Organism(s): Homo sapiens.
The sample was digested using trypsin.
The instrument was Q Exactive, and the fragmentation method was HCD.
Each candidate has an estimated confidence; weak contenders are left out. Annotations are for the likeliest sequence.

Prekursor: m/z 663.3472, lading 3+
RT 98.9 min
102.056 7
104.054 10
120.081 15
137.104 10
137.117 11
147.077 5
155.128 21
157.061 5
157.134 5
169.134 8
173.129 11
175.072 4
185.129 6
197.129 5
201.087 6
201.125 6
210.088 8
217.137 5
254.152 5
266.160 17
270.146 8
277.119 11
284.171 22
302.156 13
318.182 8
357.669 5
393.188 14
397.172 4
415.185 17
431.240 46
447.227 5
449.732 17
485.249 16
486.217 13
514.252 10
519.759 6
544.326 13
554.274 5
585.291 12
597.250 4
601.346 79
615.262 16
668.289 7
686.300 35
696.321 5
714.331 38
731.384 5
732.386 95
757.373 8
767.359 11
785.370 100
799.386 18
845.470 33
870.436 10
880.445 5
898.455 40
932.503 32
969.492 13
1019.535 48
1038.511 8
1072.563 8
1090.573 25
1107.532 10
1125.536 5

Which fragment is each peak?
102.056 E immonium, 104.054 M immonium, 120.081 F immonium, 137.117 y1-H2O, 147.077 int. SS-CO, 155.128 y1, 157.061 int. SS-H2O, 157.134 int. AL-CO, 169.134 a2, 173.129 int. SL-CO, 175.072 int. SS, 185.129 int. AL, 197.129 b2, 201.087 int. EA, 201.125 int. SL, 266.160 y2-H2O, 277.119 int. FE, 284.171 y2, 302.156 int. LMG, 318.182 int. GLF, 415.185 int. PSTE, 431.240 y3, 447.227 int. GLFE, 514.252 b5, 544.326 y4, 585.291 b6, 601.346 y5, 615.262 int. PSTEAE, 696.321 b7-H2O, 714.331 b7, 732.386 y6, 757.373 a8, 767.359 b8-H2O, 785.370 b8, 845.470 y7, 880.445 b9-H2O, 898.455 b9, 932.503 y8, 969.492 b10, 1019.535 y9, 1038.511 b11-H2O, 1072.563 y10-H2O, 1090.573 y10, 1125.536 b12-H2O

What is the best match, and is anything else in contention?
1. VPSTEAEALASSLMGLFEK(+8.01)	0.95
2. PVSTEAEALASSLMGLFEK(+8.01)	0.05

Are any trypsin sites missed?
No, none.

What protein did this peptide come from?
Rab GDP dissociation inhibitor beta (GDI2, P50395), residues 119 to 137.